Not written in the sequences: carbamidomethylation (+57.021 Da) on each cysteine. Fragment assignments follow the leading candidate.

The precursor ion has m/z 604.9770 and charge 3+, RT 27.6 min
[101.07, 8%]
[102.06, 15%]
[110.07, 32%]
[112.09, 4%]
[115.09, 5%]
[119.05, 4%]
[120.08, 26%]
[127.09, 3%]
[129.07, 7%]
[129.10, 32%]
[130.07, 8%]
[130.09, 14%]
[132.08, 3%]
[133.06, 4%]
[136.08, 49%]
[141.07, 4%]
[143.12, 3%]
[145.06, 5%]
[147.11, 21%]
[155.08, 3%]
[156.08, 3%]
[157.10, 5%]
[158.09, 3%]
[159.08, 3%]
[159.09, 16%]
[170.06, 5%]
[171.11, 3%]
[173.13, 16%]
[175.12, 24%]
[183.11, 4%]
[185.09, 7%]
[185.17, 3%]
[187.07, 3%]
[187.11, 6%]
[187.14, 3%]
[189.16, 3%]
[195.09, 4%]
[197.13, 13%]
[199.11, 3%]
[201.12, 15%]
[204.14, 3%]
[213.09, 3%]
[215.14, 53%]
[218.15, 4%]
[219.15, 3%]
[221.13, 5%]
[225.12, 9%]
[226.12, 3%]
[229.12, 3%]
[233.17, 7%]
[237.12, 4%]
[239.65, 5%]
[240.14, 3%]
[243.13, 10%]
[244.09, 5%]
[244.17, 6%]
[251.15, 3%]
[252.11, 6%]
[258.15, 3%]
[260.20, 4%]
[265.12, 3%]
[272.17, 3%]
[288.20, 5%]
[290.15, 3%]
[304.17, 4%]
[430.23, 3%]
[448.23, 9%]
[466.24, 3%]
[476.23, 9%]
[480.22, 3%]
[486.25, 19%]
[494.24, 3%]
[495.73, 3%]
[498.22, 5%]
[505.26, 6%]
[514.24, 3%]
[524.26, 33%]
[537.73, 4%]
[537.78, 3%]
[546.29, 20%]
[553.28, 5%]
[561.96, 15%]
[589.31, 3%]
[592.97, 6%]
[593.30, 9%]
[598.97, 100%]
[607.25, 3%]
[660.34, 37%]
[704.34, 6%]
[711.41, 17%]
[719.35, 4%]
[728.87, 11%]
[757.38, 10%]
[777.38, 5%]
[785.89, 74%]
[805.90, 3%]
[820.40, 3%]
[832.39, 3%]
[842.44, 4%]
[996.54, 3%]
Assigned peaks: [(175.12, "y1"), (239.65, "y3 2+"), (304.17, "y4 2+"), (546.29, "y8 2+"), (660.34, "y10 2+"), (728.87, "y11 2+"), (757.38, "y12 2+"), (505.26, "y12 3+"), (785.89, "y13 2+"), (524.26, "y13 3+"), (842.44, "y14 2+"), (561.96, "y14 3+"), (243.13, "b2"), (494.24, "b5"), (158.09, "y1-NH3"), (719.35, "y5-NH3"), (537.78, "y8-NH3 2+"), (777.38, "y13-NH3 2+"), (225.12, "b2-H2O"), (476.23, "b5-H2O"), (589.31, "b6-H2O"), (704.34, "b7-H2O"), (832.39, "b8-H2O"), (102.06, "a1"), (215.14, "a2"), (466.24, "a5"), (598.97, "precursor-H2O 3+"), (143.12, "internal-LG-CO"), (171.11, "internal-LG"), (195.09, "internal-GH"), (201.12, "internal-LD-CO"), (229.12, "internal-LD"), (244.09, "internal-DQ"), (251.15, "internal-HL"), (252.11, "internal-GGH"), (101.07, "Imm-Q"), (110.07, "Imm-H"), (112.09, "Imm-R-NH3"), (120.08, "Imm-F")]
Interpretation: ELGGHLDQQVEEFRR
Est. probability: 90%
PTMs: none
Chemical formula: C77H121N25O26
Monoisotopic mass: 1811.8915 Da
Precursor mass error: +9.8 ppm
Bond coverage: 9 of 14
From protein: Apolipoprotein A-IV (APOA4, P06727)
Position in protein: 291-305
Protein's organism: Homo sapiens
Neutral mass: 1811.909 Da
Order not shown by the fragments: L6-D7, Q8-E11, F13-R14

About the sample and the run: Species of origin: Homo sapiens. Sample conditions: material: blood plasma. Fragmentation: HCD.